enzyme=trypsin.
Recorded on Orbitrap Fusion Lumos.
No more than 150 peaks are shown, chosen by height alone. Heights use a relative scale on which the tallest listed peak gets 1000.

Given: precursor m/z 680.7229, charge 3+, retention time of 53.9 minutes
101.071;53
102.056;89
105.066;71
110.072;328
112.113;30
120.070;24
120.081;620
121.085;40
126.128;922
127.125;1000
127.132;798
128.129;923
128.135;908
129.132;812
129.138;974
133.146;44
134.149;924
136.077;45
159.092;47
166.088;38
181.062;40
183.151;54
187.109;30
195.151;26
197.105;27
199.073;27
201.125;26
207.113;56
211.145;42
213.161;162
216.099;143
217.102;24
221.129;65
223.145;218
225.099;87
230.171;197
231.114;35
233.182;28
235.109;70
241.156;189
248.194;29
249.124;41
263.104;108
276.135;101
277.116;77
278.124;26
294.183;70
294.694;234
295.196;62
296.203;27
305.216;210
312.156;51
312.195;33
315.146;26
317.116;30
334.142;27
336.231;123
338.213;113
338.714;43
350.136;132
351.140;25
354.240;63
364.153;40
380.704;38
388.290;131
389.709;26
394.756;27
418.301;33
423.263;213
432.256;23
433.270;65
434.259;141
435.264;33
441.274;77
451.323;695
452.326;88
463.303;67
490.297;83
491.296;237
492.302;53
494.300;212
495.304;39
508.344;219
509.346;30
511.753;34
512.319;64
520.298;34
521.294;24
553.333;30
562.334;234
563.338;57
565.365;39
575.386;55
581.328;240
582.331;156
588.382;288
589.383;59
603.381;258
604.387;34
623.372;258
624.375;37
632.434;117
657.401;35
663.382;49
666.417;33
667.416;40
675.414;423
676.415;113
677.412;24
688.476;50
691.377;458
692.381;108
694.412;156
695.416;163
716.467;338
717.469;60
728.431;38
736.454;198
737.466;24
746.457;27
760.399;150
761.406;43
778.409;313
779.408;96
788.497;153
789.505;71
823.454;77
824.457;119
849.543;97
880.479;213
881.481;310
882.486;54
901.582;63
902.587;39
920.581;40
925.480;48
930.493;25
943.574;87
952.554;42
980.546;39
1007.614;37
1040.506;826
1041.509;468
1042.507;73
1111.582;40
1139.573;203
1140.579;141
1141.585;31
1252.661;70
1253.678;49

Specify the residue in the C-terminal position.
Lysine, i.e. K.

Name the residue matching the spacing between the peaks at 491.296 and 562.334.
Gap 71.038: alanine (A), residue mass 71.037.

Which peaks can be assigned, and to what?
451.323 = y1+; 588.382 = y2+; 294.694 = y2++; 675.414 = y3+; 338.213 = y3++; 788.497 = y4+; 394.756 = y4++; 901.582 = y5+; 491.296 = b1+; 562.334 = b2+; 691.377 = b3+; 778.409 = b4+; 925.480 = b5+; 1040.506 = b6+; 1139.573 = b7+; 1252.661 = b8+; 657.401 = y3-H2O+; 760.399 = b4-H2O+; 463.303 = a1+; 663.382 = a3+; 1111.582 = a7+; 197.105 = int. SH-CO; 201.125 = int. LS; 207.113 = int. SF-CO; 213.161 = int. VL; 225.099 = int. SH; 235.109 = int. SF; 263.104 = int. FD; 350.136 = int. SFD; 364.153 = int. ESF; 441.274 = int. DVLL; 102.056 = imm(E); 110.072 = imm(H); 120.081 = imm(F); 159.092 = imm(W); 305.216 = whole tag; 126.128 = reporter; 127.125 = reporter; 127.132 = reporter; 128.129 = reporter; 128.135 = reporter; 129.132 = reporter; 129.138 = reporter; 133.146 = reporter; 134.149 = reporter; 121.085 = imm(F) M+1; 295.196 = y2++ M+1; 338.714 = y3++ M+1; 351.140 = int. SFD M+1; 452.326 = y1+ M+1; 492.302 = b1+ M+1; 563.338 = b2+ M+1; 589.383 = y2+ M+1; 676.415 = y3+ M+1; 677.412 = y3+ M+2; 692.381 = b3+ M+1; 761.406 = b4-H2O+ M+1; 779.408 = b4+ M+1; 789.505 = y4+ M+1; 902.587 = y5+ M+1; 1041.509 = b6+ M+1; 1042.507 = b6+ M+2; 1140.579 = b7+ M+1; 1141.585 = b7+ M+2

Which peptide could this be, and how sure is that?
(tmtpro)-WAESFDVLLSHK(tmtpro) 99%

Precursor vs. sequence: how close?
Compared with the calculated m/z (680.7185), the error amounts to +6.4 ppm.

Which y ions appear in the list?
y1, y2, y3, y4 and y5.